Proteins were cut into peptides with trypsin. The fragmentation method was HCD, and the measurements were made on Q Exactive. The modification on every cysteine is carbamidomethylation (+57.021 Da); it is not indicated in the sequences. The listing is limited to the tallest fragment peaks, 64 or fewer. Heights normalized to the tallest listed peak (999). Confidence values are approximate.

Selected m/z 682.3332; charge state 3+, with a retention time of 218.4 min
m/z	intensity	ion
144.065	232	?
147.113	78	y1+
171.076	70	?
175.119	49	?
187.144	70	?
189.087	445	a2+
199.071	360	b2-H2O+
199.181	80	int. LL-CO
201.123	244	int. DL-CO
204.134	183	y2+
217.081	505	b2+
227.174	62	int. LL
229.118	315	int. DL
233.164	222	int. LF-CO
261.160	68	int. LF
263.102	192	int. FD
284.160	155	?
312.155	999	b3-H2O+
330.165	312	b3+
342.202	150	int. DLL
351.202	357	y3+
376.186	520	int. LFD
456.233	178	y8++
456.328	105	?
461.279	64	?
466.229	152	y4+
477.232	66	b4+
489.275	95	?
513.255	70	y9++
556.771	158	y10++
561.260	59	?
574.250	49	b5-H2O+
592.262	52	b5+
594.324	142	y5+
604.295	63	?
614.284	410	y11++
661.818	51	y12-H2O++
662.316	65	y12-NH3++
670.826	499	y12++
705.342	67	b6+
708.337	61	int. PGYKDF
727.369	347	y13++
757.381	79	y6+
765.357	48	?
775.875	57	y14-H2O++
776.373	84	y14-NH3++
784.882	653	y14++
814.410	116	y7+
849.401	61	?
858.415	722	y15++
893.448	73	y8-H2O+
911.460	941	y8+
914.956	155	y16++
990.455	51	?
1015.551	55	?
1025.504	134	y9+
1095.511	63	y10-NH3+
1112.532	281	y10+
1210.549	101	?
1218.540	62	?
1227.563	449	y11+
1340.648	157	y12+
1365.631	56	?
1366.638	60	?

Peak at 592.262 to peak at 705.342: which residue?
A residue mass of 113.084, that of leucine or isoleucine (L/I), matches the observed gap of 113.080.

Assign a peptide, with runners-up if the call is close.
DTLFDLLDSNPGYKDFGK (high)

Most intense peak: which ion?
The annotation at m/z 312.155 is b3-H2O+, which stands for the first 3 residues (DTL), charge 1+ after loss of water.